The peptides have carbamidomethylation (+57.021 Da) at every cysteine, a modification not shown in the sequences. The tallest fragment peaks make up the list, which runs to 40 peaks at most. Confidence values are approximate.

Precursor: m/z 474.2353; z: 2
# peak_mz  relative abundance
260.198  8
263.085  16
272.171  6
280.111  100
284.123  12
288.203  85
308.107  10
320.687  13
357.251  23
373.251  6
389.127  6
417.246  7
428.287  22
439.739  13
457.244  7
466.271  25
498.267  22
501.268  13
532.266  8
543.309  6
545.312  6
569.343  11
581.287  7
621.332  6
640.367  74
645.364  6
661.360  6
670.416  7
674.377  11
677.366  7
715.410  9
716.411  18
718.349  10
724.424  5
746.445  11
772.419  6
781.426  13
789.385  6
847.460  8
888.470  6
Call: CFPDAPLK, probability 99%
Molecular formula: C43H66N10O12S; Theoretical neutral mass: 946.4582 Da; Backbone bonds with an ion: 5 of 7; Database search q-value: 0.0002; Stretches of unproven order: C1-F2, L7-K8
Labelled peaks: 260.20 is y2 | 280.11 is a2 | 284.12 is internal-PDA | 308.11 is b2 | 320.69 is y6++ | 357.25 is y3 | 428.29 is y4 | 543.31 is y5 | 640.37 is y6

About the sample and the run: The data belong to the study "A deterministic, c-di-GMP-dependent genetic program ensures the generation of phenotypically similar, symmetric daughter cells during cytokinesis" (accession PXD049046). Derived from Myxococcus xanthus. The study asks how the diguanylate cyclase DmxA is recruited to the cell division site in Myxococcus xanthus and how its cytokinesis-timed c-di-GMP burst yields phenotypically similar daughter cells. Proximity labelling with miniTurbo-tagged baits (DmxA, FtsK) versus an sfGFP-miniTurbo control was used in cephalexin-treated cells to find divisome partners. Digestion protease: trypsin. Instrument: Orbitrap Exploris 480, HCD.